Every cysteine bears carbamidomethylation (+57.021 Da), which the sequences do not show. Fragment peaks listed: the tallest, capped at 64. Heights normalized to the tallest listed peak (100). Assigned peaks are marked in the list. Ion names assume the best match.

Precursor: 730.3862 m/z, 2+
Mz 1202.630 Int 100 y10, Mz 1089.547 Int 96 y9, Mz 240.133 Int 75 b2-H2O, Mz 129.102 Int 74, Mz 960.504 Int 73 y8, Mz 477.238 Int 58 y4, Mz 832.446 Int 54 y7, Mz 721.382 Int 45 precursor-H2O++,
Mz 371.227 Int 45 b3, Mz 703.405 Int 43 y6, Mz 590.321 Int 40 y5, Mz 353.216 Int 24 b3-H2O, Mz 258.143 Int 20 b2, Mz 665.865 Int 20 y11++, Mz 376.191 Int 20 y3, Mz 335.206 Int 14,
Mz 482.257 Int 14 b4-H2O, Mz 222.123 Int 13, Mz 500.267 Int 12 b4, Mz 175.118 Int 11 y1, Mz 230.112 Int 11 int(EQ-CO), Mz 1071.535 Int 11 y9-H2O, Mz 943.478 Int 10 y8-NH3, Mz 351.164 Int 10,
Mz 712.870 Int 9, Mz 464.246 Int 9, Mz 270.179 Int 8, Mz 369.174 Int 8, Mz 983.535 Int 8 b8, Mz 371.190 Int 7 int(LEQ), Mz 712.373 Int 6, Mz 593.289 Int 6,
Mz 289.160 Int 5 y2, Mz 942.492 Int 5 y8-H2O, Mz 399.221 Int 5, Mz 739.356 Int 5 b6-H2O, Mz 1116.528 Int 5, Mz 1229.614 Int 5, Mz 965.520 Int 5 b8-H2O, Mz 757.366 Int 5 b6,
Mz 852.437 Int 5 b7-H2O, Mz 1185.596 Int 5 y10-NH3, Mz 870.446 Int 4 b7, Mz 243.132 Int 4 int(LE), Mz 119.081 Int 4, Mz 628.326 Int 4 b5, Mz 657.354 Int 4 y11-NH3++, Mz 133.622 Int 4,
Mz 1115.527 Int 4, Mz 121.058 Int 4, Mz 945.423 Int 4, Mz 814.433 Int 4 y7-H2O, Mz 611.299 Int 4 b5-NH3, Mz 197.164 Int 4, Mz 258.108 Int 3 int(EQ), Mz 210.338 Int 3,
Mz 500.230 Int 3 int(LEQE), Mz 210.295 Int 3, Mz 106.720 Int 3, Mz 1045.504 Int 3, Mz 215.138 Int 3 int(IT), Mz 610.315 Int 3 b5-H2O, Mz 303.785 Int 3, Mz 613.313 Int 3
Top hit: EKLEQELITSNR, 99%
Chemical formula: C61H106N18O23 | Calculated mass: 1458.7678 Da | Precursor error: -6.8 ppm | Bond coverage: 11 of 11 | Residues whose order the peaks leave open: none

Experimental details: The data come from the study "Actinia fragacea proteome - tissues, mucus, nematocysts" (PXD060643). The analysed material came from Actinia fragacea. Experimental condition: extract: SDT buffer protein extract, trypsin digest. The proteins were cleaved with trypsin. Run on Q Exactive HF, fragmented with HCD.